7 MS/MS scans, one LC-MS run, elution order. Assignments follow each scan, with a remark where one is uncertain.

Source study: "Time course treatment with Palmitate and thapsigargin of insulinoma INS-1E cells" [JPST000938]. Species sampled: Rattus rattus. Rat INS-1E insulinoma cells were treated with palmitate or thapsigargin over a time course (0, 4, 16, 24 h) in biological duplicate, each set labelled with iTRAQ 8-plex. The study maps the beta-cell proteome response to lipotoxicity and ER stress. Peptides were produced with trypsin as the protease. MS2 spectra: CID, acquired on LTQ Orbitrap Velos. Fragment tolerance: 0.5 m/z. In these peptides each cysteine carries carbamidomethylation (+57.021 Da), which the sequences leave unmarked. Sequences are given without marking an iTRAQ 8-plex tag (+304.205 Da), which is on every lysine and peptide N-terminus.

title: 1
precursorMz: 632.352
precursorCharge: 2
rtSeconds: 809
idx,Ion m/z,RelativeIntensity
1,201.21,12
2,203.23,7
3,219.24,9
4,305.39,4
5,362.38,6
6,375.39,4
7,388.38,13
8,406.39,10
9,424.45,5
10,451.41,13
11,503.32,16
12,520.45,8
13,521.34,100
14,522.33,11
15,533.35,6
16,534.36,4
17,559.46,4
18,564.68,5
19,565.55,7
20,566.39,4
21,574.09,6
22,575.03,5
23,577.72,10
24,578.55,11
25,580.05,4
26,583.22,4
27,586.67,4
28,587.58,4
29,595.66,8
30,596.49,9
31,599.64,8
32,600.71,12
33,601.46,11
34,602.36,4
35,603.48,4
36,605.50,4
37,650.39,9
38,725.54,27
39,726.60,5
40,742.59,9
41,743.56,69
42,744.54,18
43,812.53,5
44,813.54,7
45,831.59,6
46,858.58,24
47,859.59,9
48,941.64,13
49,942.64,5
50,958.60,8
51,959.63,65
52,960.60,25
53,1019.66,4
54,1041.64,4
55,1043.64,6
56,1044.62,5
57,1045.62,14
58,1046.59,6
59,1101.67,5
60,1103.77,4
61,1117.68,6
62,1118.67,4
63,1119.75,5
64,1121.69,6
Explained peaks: no ion series assigned
Putative IDs: not identified

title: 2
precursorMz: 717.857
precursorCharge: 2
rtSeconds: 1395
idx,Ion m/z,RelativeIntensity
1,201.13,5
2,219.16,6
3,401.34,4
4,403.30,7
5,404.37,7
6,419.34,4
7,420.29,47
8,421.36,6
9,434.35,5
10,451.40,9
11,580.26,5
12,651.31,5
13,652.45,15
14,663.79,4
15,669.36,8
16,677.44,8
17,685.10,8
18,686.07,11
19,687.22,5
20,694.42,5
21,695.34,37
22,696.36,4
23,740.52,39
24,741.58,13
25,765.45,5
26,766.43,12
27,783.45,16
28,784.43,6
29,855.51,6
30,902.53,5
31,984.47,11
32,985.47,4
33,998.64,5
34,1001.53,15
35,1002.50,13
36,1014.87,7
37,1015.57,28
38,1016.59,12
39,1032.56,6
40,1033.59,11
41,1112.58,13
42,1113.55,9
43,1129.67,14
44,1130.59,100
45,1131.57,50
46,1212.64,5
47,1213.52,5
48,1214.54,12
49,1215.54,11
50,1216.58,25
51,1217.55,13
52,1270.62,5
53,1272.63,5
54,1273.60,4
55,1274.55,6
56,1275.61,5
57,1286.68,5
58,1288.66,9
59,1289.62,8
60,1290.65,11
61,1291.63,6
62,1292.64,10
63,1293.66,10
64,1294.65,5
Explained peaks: 420.29 b1, 421.36 b1 isotope, 434.35 y1-NH3, 451.40 y1, 580.26 b2, 651.31 b3, 652.45 y3-NH3, 669.36 y3, 766.43 b4, 855.51 y5, 984.47 b6, 985.47 b6 isotope, 998.64 y6-NH3, 1015.57 y6, 1016.59 y6 isotope
Putative IDs: {"DCADM[+15.9949]AK": "about even"}

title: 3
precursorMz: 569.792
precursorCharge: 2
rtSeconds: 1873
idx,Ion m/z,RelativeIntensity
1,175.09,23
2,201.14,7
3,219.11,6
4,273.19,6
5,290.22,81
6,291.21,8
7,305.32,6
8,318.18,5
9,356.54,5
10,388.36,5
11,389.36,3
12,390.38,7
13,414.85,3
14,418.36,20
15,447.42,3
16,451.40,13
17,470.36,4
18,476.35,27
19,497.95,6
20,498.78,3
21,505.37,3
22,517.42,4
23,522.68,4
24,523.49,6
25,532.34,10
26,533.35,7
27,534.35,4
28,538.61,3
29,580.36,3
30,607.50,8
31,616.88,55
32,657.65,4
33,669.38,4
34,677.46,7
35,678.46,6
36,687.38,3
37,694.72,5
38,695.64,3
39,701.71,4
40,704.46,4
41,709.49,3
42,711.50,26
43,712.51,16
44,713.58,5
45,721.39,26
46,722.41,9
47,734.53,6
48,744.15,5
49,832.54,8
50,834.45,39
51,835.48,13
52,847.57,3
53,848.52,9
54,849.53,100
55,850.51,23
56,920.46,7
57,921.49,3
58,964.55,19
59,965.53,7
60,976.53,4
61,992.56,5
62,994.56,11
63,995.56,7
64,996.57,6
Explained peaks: 175.09 y1, 273.19 y2-NH3, 290.22 y2, 418.36 y3, 476.35 b2, 505.37 y4, 704.46 b5-NH3, 721.39 b5, 722.41 b5 isotope, 832.54 b6-NH3, 849.53 b6, 850.51 b6 isotope, 964.55 b7, 965.53 b7 isotope
Putative IDs: {"GNSASQDR": "about even"}

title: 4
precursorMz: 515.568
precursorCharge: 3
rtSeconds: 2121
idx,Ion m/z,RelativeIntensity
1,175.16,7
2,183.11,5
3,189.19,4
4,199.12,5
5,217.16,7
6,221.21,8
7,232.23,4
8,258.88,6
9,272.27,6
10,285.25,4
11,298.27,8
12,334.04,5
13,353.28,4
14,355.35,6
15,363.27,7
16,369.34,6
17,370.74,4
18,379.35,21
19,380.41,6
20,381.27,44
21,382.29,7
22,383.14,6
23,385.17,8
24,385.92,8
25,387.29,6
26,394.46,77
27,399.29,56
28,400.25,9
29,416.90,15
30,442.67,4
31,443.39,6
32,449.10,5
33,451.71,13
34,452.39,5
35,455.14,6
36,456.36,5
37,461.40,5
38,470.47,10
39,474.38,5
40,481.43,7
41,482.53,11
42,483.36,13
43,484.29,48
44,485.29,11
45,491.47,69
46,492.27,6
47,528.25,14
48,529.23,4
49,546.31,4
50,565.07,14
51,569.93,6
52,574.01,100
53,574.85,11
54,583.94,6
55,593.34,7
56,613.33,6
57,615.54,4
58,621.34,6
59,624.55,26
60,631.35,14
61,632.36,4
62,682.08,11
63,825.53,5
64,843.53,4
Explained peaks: no ion series assigned
Putative IDs: no peptide assigned

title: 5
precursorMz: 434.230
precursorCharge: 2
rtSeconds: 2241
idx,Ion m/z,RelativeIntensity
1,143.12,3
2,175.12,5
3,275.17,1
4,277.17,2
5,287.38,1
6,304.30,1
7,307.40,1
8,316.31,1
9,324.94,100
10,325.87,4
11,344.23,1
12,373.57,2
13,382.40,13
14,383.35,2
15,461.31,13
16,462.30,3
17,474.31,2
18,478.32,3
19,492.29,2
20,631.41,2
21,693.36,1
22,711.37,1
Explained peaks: no ion series assigned
Putative IDs: no reliable match

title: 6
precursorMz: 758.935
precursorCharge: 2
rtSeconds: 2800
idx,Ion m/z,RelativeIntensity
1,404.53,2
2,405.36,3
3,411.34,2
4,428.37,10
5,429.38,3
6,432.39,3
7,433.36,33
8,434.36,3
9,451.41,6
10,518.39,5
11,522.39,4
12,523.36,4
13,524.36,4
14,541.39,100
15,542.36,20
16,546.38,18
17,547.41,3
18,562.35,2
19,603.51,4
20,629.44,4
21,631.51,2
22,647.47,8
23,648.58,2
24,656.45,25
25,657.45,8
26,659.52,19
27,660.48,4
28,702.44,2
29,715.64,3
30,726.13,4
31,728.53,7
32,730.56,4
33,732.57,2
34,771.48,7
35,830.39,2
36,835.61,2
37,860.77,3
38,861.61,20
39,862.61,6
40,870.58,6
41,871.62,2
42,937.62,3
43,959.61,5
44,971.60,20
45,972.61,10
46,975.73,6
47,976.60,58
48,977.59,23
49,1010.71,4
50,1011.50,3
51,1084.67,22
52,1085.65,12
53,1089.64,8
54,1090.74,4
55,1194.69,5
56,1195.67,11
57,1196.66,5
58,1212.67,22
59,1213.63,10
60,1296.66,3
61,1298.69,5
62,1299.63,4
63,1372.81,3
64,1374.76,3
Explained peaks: no ion series assigned
Putative IDs: no peptide assigned

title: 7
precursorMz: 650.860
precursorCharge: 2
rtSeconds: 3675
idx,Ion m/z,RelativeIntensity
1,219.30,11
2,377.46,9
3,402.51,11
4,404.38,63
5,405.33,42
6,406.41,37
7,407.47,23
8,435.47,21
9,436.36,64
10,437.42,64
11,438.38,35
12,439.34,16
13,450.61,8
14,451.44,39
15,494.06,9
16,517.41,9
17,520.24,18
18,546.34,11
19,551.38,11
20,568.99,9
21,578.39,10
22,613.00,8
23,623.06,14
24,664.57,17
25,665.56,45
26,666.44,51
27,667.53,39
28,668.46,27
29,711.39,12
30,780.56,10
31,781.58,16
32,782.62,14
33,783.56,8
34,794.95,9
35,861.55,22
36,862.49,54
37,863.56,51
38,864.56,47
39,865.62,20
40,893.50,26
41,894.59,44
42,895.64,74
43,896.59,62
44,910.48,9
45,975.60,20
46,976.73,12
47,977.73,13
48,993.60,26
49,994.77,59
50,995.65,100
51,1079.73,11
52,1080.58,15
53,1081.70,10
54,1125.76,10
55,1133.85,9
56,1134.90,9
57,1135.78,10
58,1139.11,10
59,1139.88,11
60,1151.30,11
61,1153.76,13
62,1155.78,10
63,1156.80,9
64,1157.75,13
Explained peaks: no ion series assigned
Putative IDs: no reliable match